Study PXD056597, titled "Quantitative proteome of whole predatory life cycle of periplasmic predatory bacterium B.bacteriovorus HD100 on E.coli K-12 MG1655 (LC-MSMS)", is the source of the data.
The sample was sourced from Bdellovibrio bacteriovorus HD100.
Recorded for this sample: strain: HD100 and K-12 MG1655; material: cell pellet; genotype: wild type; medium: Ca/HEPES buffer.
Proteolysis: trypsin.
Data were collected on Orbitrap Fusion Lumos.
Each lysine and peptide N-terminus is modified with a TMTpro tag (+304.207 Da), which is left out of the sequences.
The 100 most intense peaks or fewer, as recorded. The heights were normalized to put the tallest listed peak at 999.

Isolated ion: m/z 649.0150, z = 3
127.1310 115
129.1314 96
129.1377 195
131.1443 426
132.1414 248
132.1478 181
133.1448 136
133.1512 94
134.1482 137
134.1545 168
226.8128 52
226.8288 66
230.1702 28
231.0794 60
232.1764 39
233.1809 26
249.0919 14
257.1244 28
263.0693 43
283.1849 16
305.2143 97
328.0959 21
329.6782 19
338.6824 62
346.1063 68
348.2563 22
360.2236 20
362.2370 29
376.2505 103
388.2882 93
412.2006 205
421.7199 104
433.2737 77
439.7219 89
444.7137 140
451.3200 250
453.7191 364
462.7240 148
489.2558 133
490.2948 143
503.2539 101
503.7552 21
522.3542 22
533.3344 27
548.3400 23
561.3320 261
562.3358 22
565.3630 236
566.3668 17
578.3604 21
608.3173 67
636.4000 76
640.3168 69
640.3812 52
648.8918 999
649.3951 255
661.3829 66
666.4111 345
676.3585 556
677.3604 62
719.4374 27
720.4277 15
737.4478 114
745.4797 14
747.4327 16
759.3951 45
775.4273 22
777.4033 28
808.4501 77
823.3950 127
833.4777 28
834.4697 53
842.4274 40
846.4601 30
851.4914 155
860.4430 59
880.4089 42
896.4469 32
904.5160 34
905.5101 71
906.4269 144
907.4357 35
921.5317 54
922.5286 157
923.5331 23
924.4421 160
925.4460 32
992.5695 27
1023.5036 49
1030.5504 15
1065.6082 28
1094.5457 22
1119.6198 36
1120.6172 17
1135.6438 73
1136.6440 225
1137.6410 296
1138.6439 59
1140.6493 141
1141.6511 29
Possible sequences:
  GAGADM[Oxidation]TVANATNK	99%
Elemental formula: C68[13C]14H139N19[15N]4O28S; Matched intensity: 54%; Cleavages seen: 13 of 13; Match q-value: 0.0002; Source protein: Aconitate hydratase A (leuC, Q6MJJ3); Protein positions: 106-119; Protein's organism: Bdellovibrio bacteriovorus
Interpreted peaks: 127.1310 [tag reporter], 129.1314 [tag reporter], 129.1377 [tag reporter], 131.1443 [tag reporter], 132.1414 [tag reporter], 132.1478 [tag reporter], 133.1448 [tag reporter], 133.1512 [tag reporter], 134.1482 [tag reporter], 134.1545 [tag reporter], 231.0794 [int(M[Oxidation]T-H2O)], 249.0919 [int(M[Oxidation]T)], 257.1244 [int(ANA)], 263.0693 [int(DM[Oxidation])], 283.1849 [y2++], 305.2143 [intact tag], 360.2236 [y4-H2O++], 362.2370 [b1], 433.2737 [b2], 451.3200 [y1], 490.2948 [b3], 533.3344 [a4], 548.3400 [y2-NH3], 561.3320 [b4], 562.3358 [b4 13C], 565.3630 [y2], 566.3668 [y2 13C], 666.4111 [y3], 676.3585 [b5], 677.3604 [b5 13C], 719.4374 [y4-H2O], 720.4277 [y4-NH3], 737.4478 [y4], 759.3951 [b6-CH4SO], 823.3950 [b6], 833.4777 [y5-H2O], 834.4697 [y5-NH3], 851.4914 [y5], 860.4430 [b7-CH4SO], 896.4469 [a7], 904.5160 [y6-H2O], 905.5101 [y6-NH3], 906.4269 [b7-H2O], 907.4357 [b7-H2O 13C], 922.5286 [y6], 923.5331 [y6 13C], 924.4421 [b7], 925.4460 [b7 13C], 1023.5036 [b8], 1030.5504 [b9-CH4SO], 1094.5457 [b9]
Looks chimeric with: AIGDNAK (2+, m/z 648.89): 522.3542 [y2], 636.4000 [y3], 661.3829 [b4], 775.4273 [b5], 808.4501 [y5], 846.4601 [b6], 921.5317 [y6]